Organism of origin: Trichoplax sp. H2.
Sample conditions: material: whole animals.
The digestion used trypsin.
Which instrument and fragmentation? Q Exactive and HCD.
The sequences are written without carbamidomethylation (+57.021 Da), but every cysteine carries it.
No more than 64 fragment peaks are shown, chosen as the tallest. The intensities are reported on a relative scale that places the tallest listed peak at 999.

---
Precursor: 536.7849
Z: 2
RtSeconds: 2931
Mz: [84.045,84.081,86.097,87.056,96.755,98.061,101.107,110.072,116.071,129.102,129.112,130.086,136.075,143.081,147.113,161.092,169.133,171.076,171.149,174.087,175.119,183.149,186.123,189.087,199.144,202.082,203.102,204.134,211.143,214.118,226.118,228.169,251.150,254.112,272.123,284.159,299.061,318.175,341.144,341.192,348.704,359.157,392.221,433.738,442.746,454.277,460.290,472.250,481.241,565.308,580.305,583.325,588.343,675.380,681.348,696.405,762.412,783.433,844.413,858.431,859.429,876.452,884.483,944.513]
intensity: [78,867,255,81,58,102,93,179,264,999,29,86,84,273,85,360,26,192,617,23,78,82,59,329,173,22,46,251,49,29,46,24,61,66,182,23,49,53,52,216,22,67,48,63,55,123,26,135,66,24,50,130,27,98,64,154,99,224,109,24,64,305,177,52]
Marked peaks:
y1 +K 147.113
y2 +G 204.134
y3 +H 341.192
y4 +I 454.277
y5 +E 583.325
y6 +L 696.405
y6++ 348.704
y7 +S 783.433
y7++ 392.221
y8 +T 884.483
y8++ 442.746
b2 +ST 189.087
y1-H2O 129.102
y1-NH3 130.086
y2-H2O 186.123
y5-H2O 565.308
y8-H2O++ 433.738
b2-H2O 171.076
b3-H2O 272.123
b4-H2O 359.157
a2 161.092
Imm-E-H2O 84.045
Imm-K-NH3 84.081
Imm-L/I 86.097
Imm-K 101.107
Imm-H 110.072
Shortlist:
1. STTSLEIHGK [0.99]
Modified residues: none | Elemental formula: C45H77N13O17 | Calculated monoisotopic mass: 1071.5560 Da
Probably mixed in: KVYTVYNGK/2 at m/z 536.30, with b2 228.169, y3 318.175, y4 481.241, y5 580.305, y7 844.413